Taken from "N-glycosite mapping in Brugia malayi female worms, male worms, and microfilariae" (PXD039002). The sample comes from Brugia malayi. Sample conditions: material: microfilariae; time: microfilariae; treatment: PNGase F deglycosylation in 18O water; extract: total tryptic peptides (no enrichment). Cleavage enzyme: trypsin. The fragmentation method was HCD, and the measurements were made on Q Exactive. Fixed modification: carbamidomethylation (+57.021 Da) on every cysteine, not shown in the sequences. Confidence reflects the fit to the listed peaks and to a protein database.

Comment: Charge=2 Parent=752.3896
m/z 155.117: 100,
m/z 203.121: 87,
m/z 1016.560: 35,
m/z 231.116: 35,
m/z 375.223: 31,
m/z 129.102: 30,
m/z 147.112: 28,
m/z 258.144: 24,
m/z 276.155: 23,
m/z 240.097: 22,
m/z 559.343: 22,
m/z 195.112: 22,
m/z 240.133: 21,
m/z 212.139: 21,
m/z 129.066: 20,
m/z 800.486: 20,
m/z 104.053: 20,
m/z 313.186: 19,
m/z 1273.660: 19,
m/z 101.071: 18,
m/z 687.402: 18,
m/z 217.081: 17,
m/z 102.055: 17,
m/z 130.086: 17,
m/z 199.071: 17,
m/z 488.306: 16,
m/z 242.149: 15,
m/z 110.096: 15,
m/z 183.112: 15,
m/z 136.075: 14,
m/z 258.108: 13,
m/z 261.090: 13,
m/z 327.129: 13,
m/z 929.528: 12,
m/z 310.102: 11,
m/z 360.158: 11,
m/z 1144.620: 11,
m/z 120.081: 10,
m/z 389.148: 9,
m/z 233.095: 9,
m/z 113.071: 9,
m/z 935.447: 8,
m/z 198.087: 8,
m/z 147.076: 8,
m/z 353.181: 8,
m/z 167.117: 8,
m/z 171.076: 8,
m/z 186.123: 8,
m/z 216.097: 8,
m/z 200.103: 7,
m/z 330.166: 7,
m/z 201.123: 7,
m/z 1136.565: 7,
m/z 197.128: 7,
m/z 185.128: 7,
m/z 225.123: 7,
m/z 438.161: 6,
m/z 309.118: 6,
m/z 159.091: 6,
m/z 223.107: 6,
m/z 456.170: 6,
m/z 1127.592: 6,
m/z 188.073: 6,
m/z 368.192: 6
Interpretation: VMEQSELQALVEK - 99%
Modified residues: none | Chemical formula: C64H110N16O23S | Precursor error: -0.3 ppm | Bonds covered: 11 of 12 | Protein match: Bm7628 (Bm7628, A0A0I9R350) | Measured neutral mass: 1502.765 Da | Residues whose order the peaks leave open: V1-M2
Matched peaks:
101.071	immonium Q
102.055	immonium E
104.053	immonium M
129.102	y(1)-H2O
130.086	y(1)-NH3
147.112	y(1)
185.128	int. AL
198.087	int. QS-H2O
199.071	int. SE-H2O
200.103	int. QA
203.121	a(2)
216.097	int. QS
217.081	int. SE
231.116	b(2)
233.095	int. ME-CO
240.097	int. EQ-H2O
242.149	int. LQ
258.108	int. EQ
258.144	y(2)-H2O
261.090	int. ME
276.155	y(2)
313.186	int. LQA
330.166	int. SEL
360.158	b(3)
375.223	y(3)
389.148	int. MEQ
488.306	y(4)
559.343	y(5)
687.402	y(6)
800.486	y(7)
929.528	y(8)
1016.560	y(9)
1127.592	y(10)-NH3
1144.620	y(10)
1273.660	y(11)